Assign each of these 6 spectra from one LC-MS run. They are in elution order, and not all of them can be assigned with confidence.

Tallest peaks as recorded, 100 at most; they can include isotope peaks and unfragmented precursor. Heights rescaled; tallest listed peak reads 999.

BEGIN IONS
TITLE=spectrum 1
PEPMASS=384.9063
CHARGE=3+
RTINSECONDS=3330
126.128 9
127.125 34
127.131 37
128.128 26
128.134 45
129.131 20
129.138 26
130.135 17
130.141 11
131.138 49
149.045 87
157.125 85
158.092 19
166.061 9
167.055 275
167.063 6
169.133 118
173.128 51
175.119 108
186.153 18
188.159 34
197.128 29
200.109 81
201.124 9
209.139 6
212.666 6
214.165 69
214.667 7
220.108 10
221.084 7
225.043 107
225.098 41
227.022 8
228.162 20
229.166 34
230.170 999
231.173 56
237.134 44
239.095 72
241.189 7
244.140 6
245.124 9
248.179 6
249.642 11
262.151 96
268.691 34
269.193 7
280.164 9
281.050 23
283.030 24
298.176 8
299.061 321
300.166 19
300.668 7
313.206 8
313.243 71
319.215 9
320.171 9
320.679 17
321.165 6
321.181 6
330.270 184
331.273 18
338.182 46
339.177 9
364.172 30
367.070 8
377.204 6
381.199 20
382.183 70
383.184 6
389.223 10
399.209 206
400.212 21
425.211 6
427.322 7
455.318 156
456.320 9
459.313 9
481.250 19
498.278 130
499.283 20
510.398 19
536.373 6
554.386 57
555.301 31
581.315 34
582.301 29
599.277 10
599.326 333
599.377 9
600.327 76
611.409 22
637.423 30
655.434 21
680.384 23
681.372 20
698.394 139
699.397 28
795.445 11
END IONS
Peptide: K(tmt)PVTVHSR, confident, 98%
From protein: Large ribosomal subunit protein eL19 (RPL19, P84098); Protein positions: 53-60; Taxon: Homo sapiens
What each peak is: 175.119 -> y1 +R; 262.151 -> y2 +S; 399.209 -> y3 +H; 200.109 -> y3++; 498.278 -> y4 +V; 249.642 -> y4++; 599.326 -> y5 +T; 300.166 -> y5++; 698.394 -> y6 +V; 795.445 -> y7 +P; 455.318 -> b2 +K(tmt)P; 228.162 -> b2++; 554.386 -> b3 +V; 655.434 -> b4 +T; 158.092 -> y1-NH3; 244.140 -> y2-H2O; 245.124 -> y2-NH3; 381.199 -> y3-H2O; 382.183 -> y3-NH3; 481.250 -> y4-NH3; 581.315 -> y5-H2O; 582.301 -> y5-NH3; 680.384 -> y6-H2O; 681.372 -> y6-NH3; 389.223 -> y7-H2O++; 536.373 -> b3-H2O; 268.691 -> b3-H2O++; 637.423 -> b4-H2O; 319.215 -> b4-H2O++; 330.270 -> a1; 427.322 -> a2; 169.133 -> int(PV-CO); 173.128 -> int(VT-CO); 197.128 -> int(PV); 201.124 -> int(VT); 209.139 -> int(VH-CO); 225.098 -> int(HS); 237.134 -> int(VH); 280.164 -> int(PVT-H2O); 298.176 -> int(PVT); 320.171 -> int(TVH-H2O); 338.182 -> int(TVH); 425.211 -> int(TVHS); 230.170 -> intact tag; 126.128 -> tag reporter; 127.125 -> tag reporter; 127.131 -> tag reporter; 128.128 -> tag reporter; 128.134 -> tag reporter; 129.131 -> tag reporter; 129.138 -> tag reporter; 130.135 -> tag reporter; 130.141 -> tag reporter; 131.138 -> tag reporter; 231.173 -> intact tag iso1; 269.193 -> b3-H2O++ iso1; 300.668 -> y5++ iso1; 331.273 -> a1 iso1; 383.184 -> y3-NH3 iso1; 400.212 -> y3 iso1; 456.320 -> b2 iso1; 499.283 -> y4 iso1; 600.327 -> y5 iso1; 699.397 -> y6 iso1

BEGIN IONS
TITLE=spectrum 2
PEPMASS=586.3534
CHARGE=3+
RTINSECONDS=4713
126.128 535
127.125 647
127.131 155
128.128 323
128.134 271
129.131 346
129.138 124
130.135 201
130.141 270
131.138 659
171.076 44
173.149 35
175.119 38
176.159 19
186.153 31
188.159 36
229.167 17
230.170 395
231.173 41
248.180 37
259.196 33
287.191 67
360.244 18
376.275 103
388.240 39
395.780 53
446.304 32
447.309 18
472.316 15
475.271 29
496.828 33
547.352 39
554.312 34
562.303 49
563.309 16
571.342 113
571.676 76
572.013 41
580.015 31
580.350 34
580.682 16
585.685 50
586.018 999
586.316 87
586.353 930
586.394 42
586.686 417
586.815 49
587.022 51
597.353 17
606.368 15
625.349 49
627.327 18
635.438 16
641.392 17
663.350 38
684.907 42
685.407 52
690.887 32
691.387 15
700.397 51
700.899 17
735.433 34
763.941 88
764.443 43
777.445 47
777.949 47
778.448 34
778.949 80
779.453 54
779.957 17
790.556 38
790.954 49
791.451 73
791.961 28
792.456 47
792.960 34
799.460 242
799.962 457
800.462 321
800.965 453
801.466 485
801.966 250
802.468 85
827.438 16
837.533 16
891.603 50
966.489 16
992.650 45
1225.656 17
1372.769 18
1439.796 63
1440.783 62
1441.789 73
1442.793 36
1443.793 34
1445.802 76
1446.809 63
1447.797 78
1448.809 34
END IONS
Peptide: (tmt)-GTSSTTTTGK(tmt)K(tmt) picked at isotope +1, confident, 99%
From protein: Plasminogen (PLG, P00747); Protein positions: 387-397; Taxon: Homo sapiens
What each peak is: 376.275 -> y1 +K(tmt); 790.556 -> y3 +GK(tmt); 395.780 -> y3++; 891.603 -> y4 +T; 446.304 -> y4++; 992.650 -> y5 +T; 496.828 -> y5++; 547.352 -> y6++ +T; 641.392 -> y8++ +ST; 684.907 -> y9++ +S; 735.433 -> y10++ +T; 287.191 -> b1 +(tmt)-G; 388.240 -> b2 +T; 475.271 -> b3 +S; 562.303 -> b4 +S; 663.350 -> b5 +T; 966.489 -> b8 +TTT; 690.887 -> b10++ +GK(tmt); 259.196 -> a1; 360.244 -> a2; 580.015 -> precursor-H2O+++; 586.018 -> precursor+++; 230.170 -> intact tag; 126.128 -> tag reporter; 127.125 -> tag reporter; 127.131 -> tag reporter; 128.128 -> tag reporter; 128.134 -> tag reporter; 129.131 -> tag reporter; 129.138 -> tag reporter; 130.135 -> tag reporter; 130.141 -> tag reporter; 131.138 -> tag reporter; 231.173 -> intact tag iso1; 563.309 -> b4 iso1; 580.350 -> precursor-H2O+++ iso1; 580.682 -> precursor-H2O+++ iso2; 586.353 -> precursor+++ iso1; 586.686 -> precursor+++ iso2; 587.022 -> precursor+++ iso3; 685.407 -> y9++ iso1; 691.387 -> b10++ iso1

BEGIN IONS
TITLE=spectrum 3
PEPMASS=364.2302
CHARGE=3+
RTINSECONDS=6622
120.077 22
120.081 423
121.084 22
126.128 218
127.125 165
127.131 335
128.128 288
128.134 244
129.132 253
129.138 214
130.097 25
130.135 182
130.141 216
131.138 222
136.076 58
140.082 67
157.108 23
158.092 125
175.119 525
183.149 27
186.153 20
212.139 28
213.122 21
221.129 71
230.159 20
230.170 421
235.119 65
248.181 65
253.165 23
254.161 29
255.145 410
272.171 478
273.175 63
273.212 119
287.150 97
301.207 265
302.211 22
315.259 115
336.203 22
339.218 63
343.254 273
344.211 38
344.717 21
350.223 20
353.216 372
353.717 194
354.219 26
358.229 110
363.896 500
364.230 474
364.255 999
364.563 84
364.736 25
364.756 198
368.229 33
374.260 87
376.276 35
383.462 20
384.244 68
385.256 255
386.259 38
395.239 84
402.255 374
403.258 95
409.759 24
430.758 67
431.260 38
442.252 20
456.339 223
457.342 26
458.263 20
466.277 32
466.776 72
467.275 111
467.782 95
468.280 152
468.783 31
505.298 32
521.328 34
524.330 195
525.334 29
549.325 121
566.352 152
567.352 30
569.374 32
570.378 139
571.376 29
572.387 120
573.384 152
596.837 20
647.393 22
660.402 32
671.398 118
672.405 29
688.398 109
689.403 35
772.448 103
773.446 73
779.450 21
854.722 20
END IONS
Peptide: (tmt)-ATFRLPR picked at isotope +1, confident, 98%
From protein: TBC1 domain family member 9B (TBC1D9B, Q66K14); Protein positions: 292-298; Taxon: Homo sapiens
What each peak is: 175.119 -> y1 +R; 272.171 -> y2 +P; 385.256 -> y3 +L; 395.239 -> y6++ +TFR; 301.207 -> b1 +(tmt)-A; 402.255 -> b2 +T; 549.325 -> b3 +F; 353.216 -> b4++ +R; 409.759 -> b5++ +L; 157.108 -> y1-H2O; 158.092 -> y1-NH3; 254.161 -> y2-H2O; 255.145 -> y2-NH3; 368.229 -> y3-NH3; 524.330 -> y4-NH3; 671.398 -> y5-NH3; 336.203 -> y5-NH3++; 772.448 -> y6-NH3; 384.244 -> b2-H2O; 688.398 -> b4-NH3; 344.211 -> b4-H2O++; 273.212 -> a1; 374.260 -> a2; 521.328 -> a3; 363.896 -> precursor+++; 120.081 -> F immonium; 230.170 -> intact tag; 126.128 -> tag reporter; 127.125 -> tag reporter; 127.131 -> tag reporter; 128.128 -> tag reporter; 128.134 -> tag reporter; 129.132 -> tag reporter; 129.138 -> tag reporter; 130.135 -> tag reporter; 130.141 -> tag reporter; 131.138 -> tag reporter; 121.084 -> F immonium iso1; 273.175 -> y2 iso1; 302.211 -> b1 iso1; 344.717 -> b4-H2O++ iso1; 353.717 -> b4++ iso1; 354.219 -> b4++ iso2; 364.230 -> precursor+++ iso1; 364.563 -> precursor+++ iso2; 386.259 -> y3 iso1; 403.258 -> b2 iso1; 525.334 -> y4-NH3 iso1; 672.405 -> y5-NH3 iso1; 689.403 -> b4-NH3 iso1; 773.446 -> y6-NH3 iso1

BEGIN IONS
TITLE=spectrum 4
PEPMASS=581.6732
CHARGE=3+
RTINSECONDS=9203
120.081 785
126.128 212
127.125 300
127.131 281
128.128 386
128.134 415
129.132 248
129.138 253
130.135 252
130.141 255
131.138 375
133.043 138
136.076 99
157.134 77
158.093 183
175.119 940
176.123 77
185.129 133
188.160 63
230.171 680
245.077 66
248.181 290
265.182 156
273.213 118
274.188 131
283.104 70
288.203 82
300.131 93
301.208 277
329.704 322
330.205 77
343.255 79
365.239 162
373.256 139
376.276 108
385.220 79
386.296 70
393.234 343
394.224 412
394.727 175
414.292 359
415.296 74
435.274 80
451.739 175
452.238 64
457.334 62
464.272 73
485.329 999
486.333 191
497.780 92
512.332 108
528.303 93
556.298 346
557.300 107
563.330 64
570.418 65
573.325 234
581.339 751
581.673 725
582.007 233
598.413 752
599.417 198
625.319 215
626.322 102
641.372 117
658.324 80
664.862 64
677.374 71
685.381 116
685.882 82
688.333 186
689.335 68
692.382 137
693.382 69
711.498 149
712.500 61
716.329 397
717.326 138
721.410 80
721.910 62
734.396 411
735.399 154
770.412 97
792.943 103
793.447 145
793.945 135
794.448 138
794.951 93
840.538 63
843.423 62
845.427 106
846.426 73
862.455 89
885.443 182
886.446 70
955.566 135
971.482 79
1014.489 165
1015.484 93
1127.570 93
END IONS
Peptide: (tmt)-ALALLEDEERVVR picked at isotope +1, confident, 99%
From protein: Extended synaptotagmin-2 (ESYT2, A0FGR8); Protein positions: 163-175; Taxon: Homo sapiens
What each peak is: 175.119 -> y1 +R; 274.188 -> y2 +V; 373.256 -> y3 +V; 265.182 -> y4++ +R; 329.704 -> y5++ +E; 394.224 -> y6++ +E; 451.739 -> y7++ +D; 664.862 -> y11++; 721.410 -> y12++ +L; 301.208 -> b1 +(tmt)-A; 414.292 -> b2 +L; 485.329 -> b3 +A; 598.413 -> b4 +L; 711.498 -> b5 +L; 840.538 -> b6 +E; 955.566 -> b7 +D; 685.381 -> b10++ +EER; 158.093 -> y1-NH3; 512.332 -> y4-NH3; 641.372 -> y5-NH3; 770.412 -> y6-NH3; 385.220 -> y6-H2O++; 885.443 -> y7-NH3; 1014.489 -> y8-NH3; 1127.570 -> y9-NH3; 273.213 -> a1; 386.296 -> a2; 457.334 -> a3; 570.418 -> a4; 581.339 -> precursor+++; 157.134 -> int(LA-CO); 185.129 -> int(LA); 245.077 -> int(ED); 230.171 -> intact tag; 126.128 -> tag reporter; 127.125 -> tag reporter; 127.131 -> tag reporter; 128.128 -> tag reporter; 128.134 -> tag reporter; 129.132 -> tag reporter; 129.138 -> tag reporter; 130.135 -> tag reporter; 130.141 -> tag reporter; 131.138 -> tag reporter; 176.123 -> y1 iso1; 330.205 -> y5++ iso1; 394.727 -> y6++ iso1; 415.296 -> b2 iso1; 452.238 -> y7++ iso1; 486.333 -> b3 iso1; 581.673 -> precursor+++ iso1; 582.007 -> precursor+++ iso2; 599.417 -> b4 iso1; 685.882 -> b10++ iso1; 712.500 -> b5 iso1; 721.910 -> y12++ iso1; 886.446 -> y7-NH3 iso1; 1015.484 -> y8-NH3 iso1

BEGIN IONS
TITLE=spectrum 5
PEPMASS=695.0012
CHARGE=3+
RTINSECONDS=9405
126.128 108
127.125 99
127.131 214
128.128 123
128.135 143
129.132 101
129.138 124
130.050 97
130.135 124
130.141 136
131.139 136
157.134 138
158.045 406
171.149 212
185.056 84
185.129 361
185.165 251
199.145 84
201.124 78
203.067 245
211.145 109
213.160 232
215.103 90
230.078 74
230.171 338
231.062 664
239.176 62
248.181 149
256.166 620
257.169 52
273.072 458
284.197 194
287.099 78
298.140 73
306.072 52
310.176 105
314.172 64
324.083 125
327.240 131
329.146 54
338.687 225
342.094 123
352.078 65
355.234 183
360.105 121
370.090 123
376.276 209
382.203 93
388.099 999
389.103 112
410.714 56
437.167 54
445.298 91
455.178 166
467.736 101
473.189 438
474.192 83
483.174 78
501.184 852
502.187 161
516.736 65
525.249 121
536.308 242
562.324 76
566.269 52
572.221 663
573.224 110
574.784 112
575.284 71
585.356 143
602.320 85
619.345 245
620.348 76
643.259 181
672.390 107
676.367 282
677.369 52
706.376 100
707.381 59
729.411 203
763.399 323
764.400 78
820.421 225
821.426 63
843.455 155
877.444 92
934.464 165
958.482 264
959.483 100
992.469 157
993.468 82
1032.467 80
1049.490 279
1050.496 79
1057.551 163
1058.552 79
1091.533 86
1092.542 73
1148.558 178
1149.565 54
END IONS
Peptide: no confident match

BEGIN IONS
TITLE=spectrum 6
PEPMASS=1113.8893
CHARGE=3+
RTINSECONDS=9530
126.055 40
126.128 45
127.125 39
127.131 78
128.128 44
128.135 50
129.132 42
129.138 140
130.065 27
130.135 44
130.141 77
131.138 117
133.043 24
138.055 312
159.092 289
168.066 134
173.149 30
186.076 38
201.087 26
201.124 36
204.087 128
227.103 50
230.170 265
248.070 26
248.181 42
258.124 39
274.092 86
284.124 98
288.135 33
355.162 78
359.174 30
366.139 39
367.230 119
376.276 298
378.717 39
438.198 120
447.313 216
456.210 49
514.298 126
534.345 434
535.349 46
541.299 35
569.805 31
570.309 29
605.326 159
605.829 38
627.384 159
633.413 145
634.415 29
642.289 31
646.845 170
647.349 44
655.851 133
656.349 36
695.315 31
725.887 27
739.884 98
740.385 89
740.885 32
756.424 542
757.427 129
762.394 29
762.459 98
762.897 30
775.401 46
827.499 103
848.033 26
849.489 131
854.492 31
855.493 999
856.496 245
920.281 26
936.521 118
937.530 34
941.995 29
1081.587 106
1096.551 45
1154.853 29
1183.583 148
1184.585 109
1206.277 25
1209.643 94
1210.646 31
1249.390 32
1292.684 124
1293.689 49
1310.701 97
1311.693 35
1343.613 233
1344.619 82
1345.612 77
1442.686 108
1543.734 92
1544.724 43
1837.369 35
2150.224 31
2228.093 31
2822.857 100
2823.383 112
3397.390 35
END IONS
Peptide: (tmt)-HFIEVPEGATWAEVTVC(cam)SC(cam)SSEVSAK(tmt) picked at isotope +1, confident, 99%
From protein: Tripeptidyl-peptidase 2 (TPP2, P29144); Protein positions: 662-687; Taxon: Homo sapiens
What each peak is: 376.276 -> y1 +K(tmt); 447.313 -> y2 +A; 534.345 -> y3 +S; 633.413 -> y4 +V; 762.459 -> y5 +E; 849.489 -> y6 +S; 936.521 -> y7 +S; 1096.551 -> y8 +C(cam); 1183.583 -> y9 +S; 1343.613 -> y10 +C(cam); 1442.686 -> y11 +V; 1543.734 -> y12 +T; 367.230 -> b1 +(tmt)-H; 514.298 -> b2 +F; 627.384 -> b3 +I; 756.424 -> b4 +E; 378.717 -> b4++; 855.493 -> b5 +V; 1081.587 -> b7 +PE; 541.299 -> b7++; 569.805 -> b8++ +G; 1209.643 -> b9 +A; 605.326 -> b9++; 1310.701 -> b10 +T; 655.851 -> b10++; 1292.684 -> b10-H2O; 646.845 -> b10-H2O++; 739.884 -> b11-H2O++; 775.401 -> b12-H2O++; 827.499 -> a5; 201.087 -> int(AE); 201.124 -> int(VT); 227.103 -> int(PE); 248.070 -> int(C(cam)S); 258.124 -> int(WA); 284.124 -> int(PEG); 288.135 -> int(TW); 355.162 -> int(PEGA); 359.174 -> int(ATW); 456.210 -> int(PEGAT); 642.289 -> int(PEGATW); 133.043 -> C(cam) immonium; 159.092 -> W immonium; 230.170 -> intact tag; 126.128 -> tag reporter; 127.125 -> tag reporter; 127.131 -> tag reporter; 128.128 -> tag reporter; 128.135 -> tag reporter; 129.132 -> tag reporter; 129.138 -> tag reporter; 130.135 -> tag reporter; 130.141 -> tag reporter; 131.138 -> tag reporter; 535.349 -> y3 iso1; 570.309 -> b8++ iso1; 605.829 -> b9++ iso1; 634.415 -> y4 iso1; 647.349 -> b10-H2O++ iso1; 656.349 -> b10++ iso1; 740.385 -> b11-H2O++ iso1; 740.885 -> b11-H2O++ iso2; 757.427 -> b4 iso1; 856.496 -> b5 iso1; 937.530 -> y7 iso1; 1184.585 -> y9 iso1; 1210.646 -> b9 iso1; 1293.689 -> b10-H2O iso1; 1311.693 -> b10 iso1; 1344.619 -> y10 iso1; 1345.612 -> y10 iso2

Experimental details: The sample was taken from Homo sapiens. Sample conditions: material: lung tissue; clinical group: never-smoker lung adenocarcinoma without EGFR or ALK alteration; extract: tryptic peptides, high-pH reversed-phase fraction, global proteome; fraction: 12. For digestion, trypsin was used. Peptides were fragmented with HCD and the spectra were recorded on Q Exactive.